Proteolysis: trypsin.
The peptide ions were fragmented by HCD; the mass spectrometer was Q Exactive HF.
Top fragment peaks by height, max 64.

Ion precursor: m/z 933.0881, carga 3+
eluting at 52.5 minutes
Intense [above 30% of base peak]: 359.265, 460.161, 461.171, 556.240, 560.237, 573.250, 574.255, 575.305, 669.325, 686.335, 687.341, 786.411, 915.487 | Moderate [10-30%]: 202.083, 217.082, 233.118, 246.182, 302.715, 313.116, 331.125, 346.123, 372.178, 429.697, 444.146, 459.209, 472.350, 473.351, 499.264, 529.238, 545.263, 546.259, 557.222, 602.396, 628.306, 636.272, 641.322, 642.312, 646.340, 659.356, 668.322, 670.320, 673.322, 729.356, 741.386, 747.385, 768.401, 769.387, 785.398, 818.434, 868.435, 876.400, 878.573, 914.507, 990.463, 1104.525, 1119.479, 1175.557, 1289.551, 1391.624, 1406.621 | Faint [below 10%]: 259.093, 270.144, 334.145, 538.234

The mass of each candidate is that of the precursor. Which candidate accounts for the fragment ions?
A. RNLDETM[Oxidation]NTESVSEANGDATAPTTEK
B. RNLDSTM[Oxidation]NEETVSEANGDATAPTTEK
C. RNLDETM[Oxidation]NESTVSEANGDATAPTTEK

C fits best. How many b and y ions match? 13 for A, 11 for B and 15 for C.

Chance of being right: 0.99
What each peak is: 270.14 -> internal TAP; 313.12 -> internal NES-18; 331.13 -> internal NES; 346.12 -> internal DET; 429.70 -> b7-18^2+; 459.21 -> internal LDET; 499.26 -> b4; 560.24 -> b9^2+; 575.31 -> y5; 628.31 -> b5; 646.34 -> y6; 729.36 -> b6; 747.39 -> y7; 818.43 -> y8; 876.40 -> b7; 990.46 -> y10; 1104.53 -> y11; 1119.48 -> b9; 1175.56 -> y12; 1289.55 -> b11-18; 1391.62 -> y14; 1406.62 -> b12